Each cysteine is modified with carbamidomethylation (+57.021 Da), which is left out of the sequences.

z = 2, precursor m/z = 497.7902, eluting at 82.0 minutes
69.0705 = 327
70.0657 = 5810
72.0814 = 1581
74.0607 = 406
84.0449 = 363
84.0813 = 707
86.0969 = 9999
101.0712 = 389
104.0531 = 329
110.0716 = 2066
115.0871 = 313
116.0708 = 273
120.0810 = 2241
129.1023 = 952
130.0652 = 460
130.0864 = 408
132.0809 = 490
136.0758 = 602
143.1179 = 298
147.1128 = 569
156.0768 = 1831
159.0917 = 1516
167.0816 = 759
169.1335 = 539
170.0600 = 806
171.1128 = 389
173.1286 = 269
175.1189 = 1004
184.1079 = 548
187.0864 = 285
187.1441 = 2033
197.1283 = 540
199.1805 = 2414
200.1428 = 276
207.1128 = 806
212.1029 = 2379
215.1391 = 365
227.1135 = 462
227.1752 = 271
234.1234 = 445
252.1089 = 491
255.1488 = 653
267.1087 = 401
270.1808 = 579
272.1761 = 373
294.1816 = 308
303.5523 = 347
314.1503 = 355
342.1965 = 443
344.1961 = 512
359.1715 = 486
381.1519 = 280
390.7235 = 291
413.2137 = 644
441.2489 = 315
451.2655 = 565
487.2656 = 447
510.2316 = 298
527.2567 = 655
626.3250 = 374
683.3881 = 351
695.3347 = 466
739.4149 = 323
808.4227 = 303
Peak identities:
mz,ion
70.07,imm. P
72.08,imm. V
74.06,a1+
86.10,imm. L/I
110.07,imm. H
120.08,imm. F
156.08,y1+
187.14,a2+
197.13,b2-H2O+
215.14,b2+
227.11,y2+
294.18,b3-H2O+
342.20,y6++
344.20,internal PVF
390.72,y7++
441.25,internal PPVF
487.27,y4+
683.39,y6+
Interpretation: TLPPVFIAH
Confidence: 55%
Measured neutral mass: 993.566 Da

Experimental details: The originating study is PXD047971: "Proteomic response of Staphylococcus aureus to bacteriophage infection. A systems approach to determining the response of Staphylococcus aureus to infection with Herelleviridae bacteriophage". Source organism: Staphylococcus aureus. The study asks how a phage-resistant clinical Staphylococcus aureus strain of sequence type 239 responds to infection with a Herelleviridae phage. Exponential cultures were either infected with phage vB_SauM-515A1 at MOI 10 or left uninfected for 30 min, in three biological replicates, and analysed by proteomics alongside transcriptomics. The sample: strain: SA191REV (sequence type 239); material: cells; medium: LB. Digestion: trypsin. The instrument was Q Exactive HF.